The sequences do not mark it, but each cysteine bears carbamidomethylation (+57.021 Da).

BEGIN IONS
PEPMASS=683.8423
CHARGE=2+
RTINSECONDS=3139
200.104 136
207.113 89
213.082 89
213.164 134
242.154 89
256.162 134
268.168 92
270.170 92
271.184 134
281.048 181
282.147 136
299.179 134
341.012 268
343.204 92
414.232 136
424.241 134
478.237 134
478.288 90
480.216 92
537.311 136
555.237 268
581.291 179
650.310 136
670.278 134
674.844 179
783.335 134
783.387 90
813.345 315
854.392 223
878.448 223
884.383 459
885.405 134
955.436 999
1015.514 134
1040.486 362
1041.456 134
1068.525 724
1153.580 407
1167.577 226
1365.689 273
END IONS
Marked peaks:
y4+: 555.237
y5+ +D: 670.278
y6+ +L: 783.335
y7+ +A: 854.392
y8+ +T: 955.436
y9+ +L: 1068.525
y10+ +V: 1167.577
b2+ +QA: 200.104
b3+ +V: 299.179
b3-NH3+: 282.147
p-H2O++: 674.844
Possible peptides:
* QAVLTALDCGYR	very high
Modified residues: only the fixed ones; Elemental formula: C58H95N17O19S; Theoretical neutral mass: 1365.6711 Da; Mass error: -0.8 ppm; Bonds covered: 7 of 11; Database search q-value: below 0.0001; Observed mass: 1365.670 Da; Residues whose order the peaks leave open: Q1-A2, C9-R12

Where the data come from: The specimen is from Oncorhynchus mykiss. Digested with trypsin. Acquisition instrument: TripleTOF 5600.